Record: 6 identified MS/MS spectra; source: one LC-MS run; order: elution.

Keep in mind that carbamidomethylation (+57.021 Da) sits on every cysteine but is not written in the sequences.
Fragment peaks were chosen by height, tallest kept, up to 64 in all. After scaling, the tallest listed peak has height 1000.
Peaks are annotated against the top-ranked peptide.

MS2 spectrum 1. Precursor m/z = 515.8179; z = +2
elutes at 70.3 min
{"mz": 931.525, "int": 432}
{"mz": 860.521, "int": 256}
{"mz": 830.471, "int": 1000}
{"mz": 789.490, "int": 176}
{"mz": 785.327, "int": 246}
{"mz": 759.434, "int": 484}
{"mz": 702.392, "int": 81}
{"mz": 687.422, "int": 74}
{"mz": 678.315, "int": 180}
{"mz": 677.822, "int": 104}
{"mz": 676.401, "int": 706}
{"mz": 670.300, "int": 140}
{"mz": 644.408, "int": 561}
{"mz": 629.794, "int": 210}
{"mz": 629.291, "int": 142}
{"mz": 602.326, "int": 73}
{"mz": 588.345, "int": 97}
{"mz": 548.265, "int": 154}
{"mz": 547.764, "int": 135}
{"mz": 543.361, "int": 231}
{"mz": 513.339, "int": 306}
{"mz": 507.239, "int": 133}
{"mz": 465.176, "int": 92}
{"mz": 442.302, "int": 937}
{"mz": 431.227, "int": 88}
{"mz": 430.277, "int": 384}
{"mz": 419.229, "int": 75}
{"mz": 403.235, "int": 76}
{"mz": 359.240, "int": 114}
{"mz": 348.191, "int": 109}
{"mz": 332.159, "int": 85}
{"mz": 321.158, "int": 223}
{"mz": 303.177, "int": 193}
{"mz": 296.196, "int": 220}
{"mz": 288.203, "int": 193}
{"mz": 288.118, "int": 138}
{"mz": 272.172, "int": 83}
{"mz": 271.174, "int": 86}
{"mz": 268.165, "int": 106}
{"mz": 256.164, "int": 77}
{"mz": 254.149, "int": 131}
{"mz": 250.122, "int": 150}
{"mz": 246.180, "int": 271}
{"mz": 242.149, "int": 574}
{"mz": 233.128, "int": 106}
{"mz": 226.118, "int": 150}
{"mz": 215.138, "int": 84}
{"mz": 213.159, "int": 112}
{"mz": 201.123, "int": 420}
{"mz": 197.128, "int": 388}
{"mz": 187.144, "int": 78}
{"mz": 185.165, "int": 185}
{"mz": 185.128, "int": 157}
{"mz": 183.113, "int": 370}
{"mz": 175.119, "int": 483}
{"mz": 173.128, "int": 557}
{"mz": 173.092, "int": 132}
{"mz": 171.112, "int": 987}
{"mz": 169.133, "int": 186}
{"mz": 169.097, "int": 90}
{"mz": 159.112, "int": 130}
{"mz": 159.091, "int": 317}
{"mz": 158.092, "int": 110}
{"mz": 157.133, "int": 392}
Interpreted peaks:
  171.11 b2
  242.15 b3
  246.18 y2
  256.16 internal-AAI
  268.17 internal-APV
  296.20 internal-PVV
  332.16 internal-YAP
  348.19 internal-AIY
  419.23 internal-AAIY
  431.23 internal-YAPV
  442.30 y4
  513.34 y5
  676.40 y6
  789.49 y7
  860.52 y8
Leading candidate: VAAIYAPVVK
Assignment confidence: 0.99
Another precursor seems to contribute: VTADTIAALR, 2+, precursor 515.80. Ions: y1 175.12, b2 201.12, y2 288.20, y3 359.24, y4 430.28, y5 543.36, y6 644.41, y7 759.43, y8 830.47

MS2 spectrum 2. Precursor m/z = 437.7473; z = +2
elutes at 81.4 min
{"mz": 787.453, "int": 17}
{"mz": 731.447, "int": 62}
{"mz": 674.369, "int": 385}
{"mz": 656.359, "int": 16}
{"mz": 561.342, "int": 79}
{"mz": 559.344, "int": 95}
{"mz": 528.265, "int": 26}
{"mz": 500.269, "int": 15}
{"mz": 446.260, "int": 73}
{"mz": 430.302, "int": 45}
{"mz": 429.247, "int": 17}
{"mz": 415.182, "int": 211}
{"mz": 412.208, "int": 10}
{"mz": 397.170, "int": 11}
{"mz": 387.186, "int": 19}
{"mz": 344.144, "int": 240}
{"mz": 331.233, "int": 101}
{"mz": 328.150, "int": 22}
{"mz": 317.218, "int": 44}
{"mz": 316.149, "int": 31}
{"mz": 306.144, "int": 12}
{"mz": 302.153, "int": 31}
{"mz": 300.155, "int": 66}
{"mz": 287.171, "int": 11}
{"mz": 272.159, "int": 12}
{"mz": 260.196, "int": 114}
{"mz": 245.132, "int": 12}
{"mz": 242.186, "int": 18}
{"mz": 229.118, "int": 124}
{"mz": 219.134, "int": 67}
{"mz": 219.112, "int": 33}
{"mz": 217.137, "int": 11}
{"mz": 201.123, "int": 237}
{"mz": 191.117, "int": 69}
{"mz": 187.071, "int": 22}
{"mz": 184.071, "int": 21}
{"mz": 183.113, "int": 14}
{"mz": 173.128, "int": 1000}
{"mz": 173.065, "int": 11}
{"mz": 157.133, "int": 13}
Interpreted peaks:
  173.13 a2
  183.11 b2-H2O
  187.07 internal-DA
  201.12 b2
  229.12 internal-LD
  242.19 y2-H2O
  260.20 y2
  300.16 internal-LDA
  316.15 b3
  331.23 y3
  344.14 internal-DLD
  415.18 internal-DLDA
  446.26 y4
  559.34 y5
  656.36 y6-H2O
  674.37 y6
  787.45 y7
Leading candidate: SLDLDALK
Assignment confidence: 0.99

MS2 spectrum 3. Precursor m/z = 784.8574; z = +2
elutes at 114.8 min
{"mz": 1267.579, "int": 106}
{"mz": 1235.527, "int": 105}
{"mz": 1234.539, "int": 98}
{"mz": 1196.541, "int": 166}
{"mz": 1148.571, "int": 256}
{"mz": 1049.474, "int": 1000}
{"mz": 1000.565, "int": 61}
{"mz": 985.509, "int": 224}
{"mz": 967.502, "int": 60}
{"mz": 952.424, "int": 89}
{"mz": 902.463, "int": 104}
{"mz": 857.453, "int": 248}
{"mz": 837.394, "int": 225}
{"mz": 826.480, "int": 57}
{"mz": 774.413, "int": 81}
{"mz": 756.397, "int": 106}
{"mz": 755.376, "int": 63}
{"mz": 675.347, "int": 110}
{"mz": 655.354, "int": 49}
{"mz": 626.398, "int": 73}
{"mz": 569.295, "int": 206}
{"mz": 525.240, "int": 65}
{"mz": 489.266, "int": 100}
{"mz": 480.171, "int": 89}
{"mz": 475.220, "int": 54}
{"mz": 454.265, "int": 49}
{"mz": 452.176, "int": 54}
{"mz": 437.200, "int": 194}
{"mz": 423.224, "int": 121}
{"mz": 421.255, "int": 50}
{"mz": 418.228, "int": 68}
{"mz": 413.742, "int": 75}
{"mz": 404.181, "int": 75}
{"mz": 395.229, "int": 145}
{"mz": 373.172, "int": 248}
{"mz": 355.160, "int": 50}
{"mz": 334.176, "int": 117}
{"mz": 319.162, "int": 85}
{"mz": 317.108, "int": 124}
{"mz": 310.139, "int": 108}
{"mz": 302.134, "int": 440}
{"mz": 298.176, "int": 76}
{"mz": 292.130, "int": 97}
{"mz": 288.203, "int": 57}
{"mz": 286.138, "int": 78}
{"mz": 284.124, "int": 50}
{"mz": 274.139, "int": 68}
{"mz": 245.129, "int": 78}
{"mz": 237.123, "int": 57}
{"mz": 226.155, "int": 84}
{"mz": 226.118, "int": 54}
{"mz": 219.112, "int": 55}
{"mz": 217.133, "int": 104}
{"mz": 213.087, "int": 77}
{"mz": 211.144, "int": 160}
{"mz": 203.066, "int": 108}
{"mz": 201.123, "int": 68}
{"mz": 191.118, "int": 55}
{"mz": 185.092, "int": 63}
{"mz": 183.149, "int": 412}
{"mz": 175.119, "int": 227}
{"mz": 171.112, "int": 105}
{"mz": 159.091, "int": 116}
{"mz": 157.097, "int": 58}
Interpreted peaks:
  175.12 y1
  203.07 b2
  274.14 a3
  284.12 b3-H2O
  286.14 internal-DVA
  302.13 b3
  355.16 b4-H2O
  373.17 b4
  437.20 y3
  525.24 y9(2+)
  837.39 y7
  952.42 y8
  1049.47 y9
  1196.54 y10
  1267.58 y11
Leading candidate: SDVAFPDSVVDMMR
Assignment confidence: 0.99

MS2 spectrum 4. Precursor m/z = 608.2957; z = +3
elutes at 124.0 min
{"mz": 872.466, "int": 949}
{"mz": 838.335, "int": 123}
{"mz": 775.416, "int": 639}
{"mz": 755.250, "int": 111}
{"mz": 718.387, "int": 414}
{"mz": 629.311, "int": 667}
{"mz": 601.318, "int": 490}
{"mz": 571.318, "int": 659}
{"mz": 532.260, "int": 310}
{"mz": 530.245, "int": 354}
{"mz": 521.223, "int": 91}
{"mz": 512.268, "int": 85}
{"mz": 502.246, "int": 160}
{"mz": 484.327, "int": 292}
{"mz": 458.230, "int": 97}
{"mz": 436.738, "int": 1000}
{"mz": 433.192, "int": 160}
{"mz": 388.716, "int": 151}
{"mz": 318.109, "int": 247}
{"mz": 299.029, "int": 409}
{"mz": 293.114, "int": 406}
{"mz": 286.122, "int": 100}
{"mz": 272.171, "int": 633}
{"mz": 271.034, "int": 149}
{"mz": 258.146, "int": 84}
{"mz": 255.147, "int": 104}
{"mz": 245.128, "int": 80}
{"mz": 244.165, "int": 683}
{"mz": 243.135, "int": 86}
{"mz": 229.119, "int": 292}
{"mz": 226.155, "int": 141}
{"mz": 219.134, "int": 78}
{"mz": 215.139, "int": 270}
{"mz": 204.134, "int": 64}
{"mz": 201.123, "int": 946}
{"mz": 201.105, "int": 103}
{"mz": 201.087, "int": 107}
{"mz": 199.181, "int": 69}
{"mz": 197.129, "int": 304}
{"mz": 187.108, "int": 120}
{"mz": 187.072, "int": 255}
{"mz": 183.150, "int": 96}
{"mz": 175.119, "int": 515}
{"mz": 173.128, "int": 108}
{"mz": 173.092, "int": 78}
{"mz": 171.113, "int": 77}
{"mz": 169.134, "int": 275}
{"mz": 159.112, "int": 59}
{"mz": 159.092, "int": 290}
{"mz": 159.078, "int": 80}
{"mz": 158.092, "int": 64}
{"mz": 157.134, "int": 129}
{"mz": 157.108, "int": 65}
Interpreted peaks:
  201.12 a2
  226.16 y2-H2O
  229.12 b2
  244.17 y2
  286.12 internal-PMG
  318.11 internal-EMG
  433.19 internal-PMGF
  436.74 y8(2+)
  521.22 b4
  530.25 internal-PPMGF
  532.26 y14(3+)
  629.31 internal-PPMGFV
  775.42 y7
  838.34 b7
  872.47 y8
Leading candidate: DLYEMGEIPPMGFVPK
Assignment confidence: 0.90

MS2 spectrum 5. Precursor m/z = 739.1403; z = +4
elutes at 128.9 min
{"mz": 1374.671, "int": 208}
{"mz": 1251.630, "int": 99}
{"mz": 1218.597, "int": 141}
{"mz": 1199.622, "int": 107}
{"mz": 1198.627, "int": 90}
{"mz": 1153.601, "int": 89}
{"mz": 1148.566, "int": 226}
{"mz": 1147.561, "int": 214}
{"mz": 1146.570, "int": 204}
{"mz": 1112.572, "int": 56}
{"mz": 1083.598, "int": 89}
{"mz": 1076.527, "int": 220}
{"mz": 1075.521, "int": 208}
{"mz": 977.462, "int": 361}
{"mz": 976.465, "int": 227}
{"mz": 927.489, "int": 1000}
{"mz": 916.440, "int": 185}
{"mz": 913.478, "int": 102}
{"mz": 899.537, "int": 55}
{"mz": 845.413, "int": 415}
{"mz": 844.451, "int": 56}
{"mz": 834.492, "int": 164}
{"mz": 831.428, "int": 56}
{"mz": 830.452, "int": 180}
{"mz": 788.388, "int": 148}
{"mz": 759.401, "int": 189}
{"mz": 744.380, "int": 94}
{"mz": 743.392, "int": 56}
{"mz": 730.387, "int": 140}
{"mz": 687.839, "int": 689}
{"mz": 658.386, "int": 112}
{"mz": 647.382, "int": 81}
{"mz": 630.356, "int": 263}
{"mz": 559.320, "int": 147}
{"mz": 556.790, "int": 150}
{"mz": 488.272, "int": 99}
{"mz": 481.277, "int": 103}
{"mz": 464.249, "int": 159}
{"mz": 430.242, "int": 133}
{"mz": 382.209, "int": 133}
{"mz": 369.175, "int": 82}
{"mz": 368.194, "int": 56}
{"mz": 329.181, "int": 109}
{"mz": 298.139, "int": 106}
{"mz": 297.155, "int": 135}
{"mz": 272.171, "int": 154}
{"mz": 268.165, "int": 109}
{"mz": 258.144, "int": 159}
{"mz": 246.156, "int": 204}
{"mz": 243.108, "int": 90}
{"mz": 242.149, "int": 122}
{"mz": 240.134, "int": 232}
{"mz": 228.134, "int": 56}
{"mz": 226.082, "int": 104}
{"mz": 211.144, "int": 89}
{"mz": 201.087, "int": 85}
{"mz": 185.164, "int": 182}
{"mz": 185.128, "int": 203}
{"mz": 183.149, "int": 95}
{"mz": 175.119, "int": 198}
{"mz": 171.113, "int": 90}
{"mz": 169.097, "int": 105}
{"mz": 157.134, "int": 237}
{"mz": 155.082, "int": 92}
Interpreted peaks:
  157.13 a2
  175.12 y1
  185.13 b2
  246.16 y2
  297.16 internal-QPA
  298.14 internal-APE
  369.18 internal-APEA
  464.25 y9(2+)
  559.32 y5
  630.36 y6
  759.40 y7
  927.49 y9
  1153.60 b21-H2O(2+)
Leading candidate: IAPEAARPLVYDFDLLNQPAEAALEAR
Assignment confidence: 0.90
Another precursor seems to contribute: VDRLMQLGAVDPAQALIQLAGPTASQER, 4+, precursor 737.90. Ions: y7 788.39, y8 845.41, b10 1083.60, b11 1198.63

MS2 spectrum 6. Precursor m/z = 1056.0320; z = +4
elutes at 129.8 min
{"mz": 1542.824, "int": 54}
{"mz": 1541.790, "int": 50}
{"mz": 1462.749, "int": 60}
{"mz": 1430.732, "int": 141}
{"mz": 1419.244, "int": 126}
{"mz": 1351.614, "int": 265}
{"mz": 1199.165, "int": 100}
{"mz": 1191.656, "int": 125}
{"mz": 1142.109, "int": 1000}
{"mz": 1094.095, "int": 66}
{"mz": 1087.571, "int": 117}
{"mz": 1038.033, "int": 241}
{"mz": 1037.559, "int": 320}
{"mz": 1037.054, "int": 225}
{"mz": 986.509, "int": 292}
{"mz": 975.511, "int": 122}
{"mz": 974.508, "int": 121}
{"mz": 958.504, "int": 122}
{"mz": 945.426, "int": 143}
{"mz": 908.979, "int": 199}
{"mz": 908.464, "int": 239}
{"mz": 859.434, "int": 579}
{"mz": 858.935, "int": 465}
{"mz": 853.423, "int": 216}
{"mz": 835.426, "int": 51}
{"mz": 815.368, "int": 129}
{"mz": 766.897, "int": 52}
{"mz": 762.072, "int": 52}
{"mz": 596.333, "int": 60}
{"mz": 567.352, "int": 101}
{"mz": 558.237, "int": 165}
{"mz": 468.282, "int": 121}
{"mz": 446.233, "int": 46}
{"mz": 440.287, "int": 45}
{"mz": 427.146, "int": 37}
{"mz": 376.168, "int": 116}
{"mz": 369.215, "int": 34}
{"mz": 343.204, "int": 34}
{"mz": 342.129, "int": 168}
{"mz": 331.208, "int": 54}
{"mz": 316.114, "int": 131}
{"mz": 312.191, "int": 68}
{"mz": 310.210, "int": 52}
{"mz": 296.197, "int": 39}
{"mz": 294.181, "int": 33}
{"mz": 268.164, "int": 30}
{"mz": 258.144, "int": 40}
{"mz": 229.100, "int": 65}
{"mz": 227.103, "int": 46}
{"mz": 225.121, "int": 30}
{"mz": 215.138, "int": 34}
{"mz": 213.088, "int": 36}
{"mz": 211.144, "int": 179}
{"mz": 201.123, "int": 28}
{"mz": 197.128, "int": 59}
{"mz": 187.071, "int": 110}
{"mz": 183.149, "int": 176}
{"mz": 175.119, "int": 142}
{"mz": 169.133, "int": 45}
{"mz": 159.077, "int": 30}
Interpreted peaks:
  159.08 a2
  169.13 internal-PV-CO
  175.12 y1
  183.15 internal-LP-CO
  187.07 b2
  197.13 internal-PV
  201.12 internal-VT
  211.14 internal-LP
  215.14 internal-IT
  227.10 internal-EP
  258.14 internal-TGV
  294.18 internal-PIT-H2O
  296.20 internal-PVV
  310.21 internal-VLP
  312.19 internal-PIT
  316.11 b3
  342.13 internal-PED
  369.22 internal-PITG
  468.28 internal-PITGV
  558.24 b5
  567.35 internal-PITGVV
  596.33 y11(2+)
  766.90 y14(2+)
  835.43 b8-H2O
  853.42 b8
  858.94 y16(2+)
  859.43 y16(2+) iso1
  908.46 y17(2+)
  986.51 y19(2+)
  1142.11 y22(2+)
  1191.66 y11
Leading candidate: GEEIEPVVTWGTSPEDVLPITGVVPSPEDFTGGKVEAARR
Assignment confidence: 0.90

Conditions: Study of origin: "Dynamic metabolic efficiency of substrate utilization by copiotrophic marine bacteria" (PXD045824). Species in the dataset: Alteromonas macleodii and Ruegeria pomeroyi DSS-3. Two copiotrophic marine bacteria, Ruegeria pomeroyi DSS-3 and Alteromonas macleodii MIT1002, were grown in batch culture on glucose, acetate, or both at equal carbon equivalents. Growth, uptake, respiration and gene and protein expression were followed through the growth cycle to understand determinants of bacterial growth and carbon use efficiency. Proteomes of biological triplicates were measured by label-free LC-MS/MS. The sample: strain: DSS-3; material: cells; medium: acetate. Cleavage enzyme: trypsin. The experiment used Orbitrap Fusion as its mass spectrometer.